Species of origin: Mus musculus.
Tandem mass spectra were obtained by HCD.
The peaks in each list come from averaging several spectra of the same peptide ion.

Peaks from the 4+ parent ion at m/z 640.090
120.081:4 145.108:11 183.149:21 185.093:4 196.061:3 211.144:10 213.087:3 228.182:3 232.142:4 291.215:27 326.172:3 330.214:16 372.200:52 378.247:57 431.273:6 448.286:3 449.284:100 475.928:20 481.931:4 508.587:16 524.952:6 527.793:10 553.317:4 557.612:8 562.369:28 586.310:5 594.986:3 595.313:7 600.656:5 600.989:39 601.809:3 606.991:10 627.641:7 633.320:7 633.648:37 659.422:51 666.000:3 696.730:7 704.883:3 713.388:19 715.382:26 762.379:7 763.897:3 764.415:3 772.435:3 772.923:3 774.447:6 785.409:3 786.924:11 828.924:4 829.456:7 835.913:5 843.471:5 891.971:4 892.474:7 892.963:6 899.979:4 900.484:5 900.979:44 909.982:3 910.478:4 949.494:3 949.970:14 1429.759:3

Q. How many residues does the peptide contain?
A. Peptide length = 19 residues.

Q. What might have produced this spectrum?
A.
- [iTRAQ4plex]-SAS[Phospho]PSQK[iTRAQ4plex]RPTDFIDPLASK[iTRAQ4plex] [high]

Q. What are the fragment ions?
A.
120.081 F immonium
145.108 whole tag
183.149 int(PL-CO)
185.093 int(PS)
211.144 int(PL)
213.087 int(DP)
232.142 b(1)
291.215 y(1)
326.172 int(IDP)
330.214 y(5)++
372.200 b(3)-H3PO4
378.247 y(2)
431.273 y(3)-H2O
449.284 y(3)
508.587 b(11)+++
557.612 b(12)+++
562.369 y(4)
633.648 b(14)+++
659.422 y(5)
666.000 b(15)+++
696.730 y(16)+++
713.388 b(11)-H3PO4++
762.379 b(11)++
774.447 y(6)
786.924 b(12)-H3PO4++
835.913 b(12)++
843.471 b(13)-H3PO4++
900.979 b(14)-H3PO4++
949.970 b(14)++

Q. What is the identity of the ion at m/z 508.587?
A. m/z 508.587 is assigned as b(11)+++, that is, the first 11 residues (SASPSQKRPTD), charge 3+.